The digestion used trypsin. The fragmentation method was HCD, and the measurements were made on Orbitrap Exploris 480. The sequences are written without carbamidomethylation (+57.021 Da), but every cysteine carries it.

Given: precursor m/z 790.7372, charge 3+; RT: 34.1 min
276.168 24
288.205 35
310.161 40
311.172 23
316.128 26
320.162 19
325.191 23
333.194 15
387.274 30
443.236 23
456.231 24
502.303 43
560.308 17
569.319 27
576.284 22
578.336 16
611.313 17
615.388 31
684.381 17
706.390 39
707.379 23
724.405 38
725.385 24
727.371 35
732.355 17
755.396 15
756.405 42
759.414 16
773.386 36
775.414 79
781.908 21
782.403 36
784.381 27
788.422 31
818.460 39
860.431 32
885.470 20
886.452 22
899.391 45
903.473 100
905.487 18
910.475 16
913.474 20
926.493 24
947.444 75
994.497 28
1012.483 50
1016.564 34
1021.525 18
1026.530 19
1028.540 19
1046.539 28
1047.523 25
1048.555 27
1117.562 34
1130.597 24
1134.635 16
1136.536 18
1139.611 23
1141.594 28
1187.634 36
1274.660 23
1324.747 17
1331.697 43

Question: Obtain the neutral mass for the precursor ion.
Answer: 2369.190 Da. Working: subtract the proton mass 1.00728 from the m/z, then multiply by 3.

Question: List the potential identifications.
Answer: QAPLNSIWEGSGNIQCLDVLR - secure, 99%

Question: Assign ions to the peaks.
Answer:
903.473: y7
775.414: y6
1331.697: y12
502.303: y4
706.390: b7-H2O
724.405: b7
1187.634: y10
288.205: y2
1016.564: y8
615.388: y5
387.274: y3
316.128: int. GSGN
1130.597: y9
707.379: b7-NH3
443.236: y7-H2O++
1274.660: y11
325.191: int. PLN
886.452: y7-NH3
885.470: y7-H2O
1028.540: y18-H2O++
1021.525: b9-H2O
611.313: b6
910.475: b8